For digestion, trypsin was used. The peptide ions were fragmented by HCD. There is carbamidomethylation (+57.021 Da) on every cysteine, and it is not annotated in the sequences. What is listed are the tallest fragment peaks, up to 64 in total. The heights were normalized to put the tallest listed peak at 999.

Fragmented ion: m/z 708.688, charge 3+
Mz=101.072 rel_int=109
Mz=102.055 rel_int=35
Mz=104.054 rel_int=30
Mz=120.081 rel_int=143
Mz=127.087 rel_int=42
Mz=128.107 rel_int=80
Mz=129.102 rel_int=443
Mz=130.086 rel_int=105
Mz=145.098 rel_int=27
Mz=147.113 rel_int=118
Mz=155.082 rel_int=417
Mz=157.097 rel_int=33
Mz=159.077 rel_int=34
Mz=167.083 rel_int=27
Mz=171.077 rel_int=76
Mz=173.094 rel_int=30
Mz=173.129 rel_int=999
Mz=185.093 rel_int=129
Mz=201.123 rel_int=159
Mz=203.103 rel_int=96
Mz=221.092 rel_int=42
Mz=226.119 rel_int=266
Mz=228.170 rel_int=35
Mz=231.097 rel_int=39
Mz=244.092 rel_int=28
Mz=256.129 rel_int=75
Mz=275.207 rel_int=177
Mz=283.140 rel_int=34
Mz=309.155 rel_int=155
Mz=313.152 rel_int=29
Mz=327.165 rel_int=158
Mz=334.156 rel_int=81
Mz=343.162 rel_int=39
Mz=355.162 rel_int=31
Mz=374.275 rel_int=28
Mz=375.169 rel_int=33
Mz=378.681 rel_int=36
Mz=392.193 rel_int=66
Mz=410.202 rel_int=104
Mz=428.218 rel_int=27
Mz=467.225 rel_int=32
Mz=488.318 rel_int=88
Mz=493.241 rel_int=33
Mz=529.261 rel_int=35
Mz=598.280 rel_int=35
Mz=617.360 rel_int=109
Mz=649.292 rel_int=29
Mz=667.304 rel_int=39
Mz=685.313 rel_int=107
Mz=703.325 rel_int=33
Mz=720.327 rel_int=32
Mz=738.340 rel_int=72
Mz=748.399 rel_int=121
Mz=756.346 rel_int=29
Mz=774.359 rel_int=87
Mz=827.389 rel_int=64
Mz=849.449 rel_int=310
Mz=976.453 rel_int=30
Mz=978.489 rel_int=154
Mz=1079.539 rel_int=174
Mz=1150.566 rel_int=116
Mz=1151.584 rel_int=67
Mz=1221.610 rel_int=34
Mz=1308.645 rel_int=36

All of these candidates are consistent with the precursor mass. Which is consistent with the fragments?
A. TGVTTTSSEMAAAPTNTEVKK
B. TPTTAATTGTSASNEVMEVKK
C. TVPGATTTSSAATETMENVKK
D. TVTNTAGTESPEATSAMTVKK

The answer is C, TVPGATTTSSAATETMENVKK.

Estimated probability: 99%
Peak assignments:
- 147.113: y1
- 275.207: y2
- 374.275: y3
- 488.318: y4
- 617.360: y5
- 748.399: y6
- 849.449: y7
- 978.489: y8
- 1079.539: y9
- 1150.566: y10
- 1221.610: y11
- 1308.645: y12
- 201.123: b2
- 129.102: y1-18
- 130.086: y1-17
- 173.129: a2
- 127.087: int PG-28
- 155.082: int PG
- 159.077: int SA
- 185.093: int TT-18
- 203.103: int TT
- 226.119: int PGA
- 228.170: int VK
- 231.097: int TE
- 244.092: int EN
- 327.165: int PGAT
- 343.162: int ENV
- 529.261: int PGATTT
- 102.055: imm(E)
- 104.054: imm(M)